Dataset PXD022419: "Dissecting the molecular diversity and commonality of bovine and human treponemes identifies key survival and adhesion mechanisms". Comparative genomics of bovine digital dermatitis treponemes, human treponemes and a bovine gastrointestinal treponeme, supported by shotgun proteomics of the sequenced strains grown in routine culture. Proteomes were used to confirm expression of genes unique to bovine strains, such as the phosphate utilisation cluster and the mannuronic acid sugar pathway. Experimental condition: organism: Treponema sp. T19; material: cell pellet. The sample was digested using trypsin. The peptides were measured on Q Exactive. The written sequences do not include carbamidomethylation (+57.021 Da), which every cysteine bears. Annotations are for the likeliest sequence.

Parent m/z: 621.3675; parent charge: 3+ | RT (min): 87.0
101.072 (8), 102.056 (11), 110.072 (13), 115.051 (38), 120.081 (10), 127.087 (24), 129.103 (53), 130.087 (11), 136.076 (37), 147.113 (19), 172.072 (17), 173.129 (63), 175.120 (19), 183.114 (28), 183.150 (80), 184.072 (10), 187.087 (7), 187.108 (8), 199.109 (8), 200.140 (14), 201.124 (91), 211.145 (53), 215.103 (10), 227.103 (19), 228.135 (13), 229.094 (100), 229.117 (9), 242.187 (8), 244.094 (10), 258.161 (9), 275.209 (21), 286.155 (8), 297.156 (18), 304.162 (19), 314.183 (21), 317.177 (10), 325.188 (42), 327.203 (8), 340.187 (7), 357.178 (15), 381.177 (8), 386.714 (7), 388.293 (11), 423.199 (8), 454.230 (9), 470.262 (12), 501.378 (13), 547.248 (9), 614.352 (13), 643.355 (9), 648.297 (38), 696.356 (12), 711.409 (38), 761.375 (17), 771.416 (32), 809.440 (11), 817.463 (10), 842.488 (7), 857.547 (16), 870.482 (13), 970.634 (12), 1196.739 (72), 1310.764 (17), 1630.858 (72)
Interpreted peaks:
m/z 147.11: y1 +K
m/z 275.21: y2 +K
m/z 388.29: y3 +I
m/z 501.38: y4 +L
m/z 857.55: y7 +NEL
m/z 970.63: y8 +I
m/z 1196.74: y10 +PE
m/z 1310.76: y11 +N
m/z 115.05: b2 +GG
m/z 229.09: b3 +N
m/z 129.10: y1-H2O
m/z 130.09: y1-NH3
m/z 325.19: internal NLP
m/z 340.19: internal PEI
m/z 357.18: internal EIN
m/z 454.23: internal LNPE
m/z 470.26: internal INEL
m/z 696.36: internal PEINEL
m/z 102.06: imm(E)
Putative peptide: GGNLPLNPEINELLIKK 99%
Modifications: none; Formula: C84H144N22O25; Monoisotopic mass: 1861.0673 Da; Intensity explained: 34%; Bonds covered: 10 of 16; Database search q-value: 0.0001; From protein: pyridoxal kinase (HMPREF9195_00543, A0AA87THB8); Protein positions: 112-128; Measured neutral mass: 1861.081 Da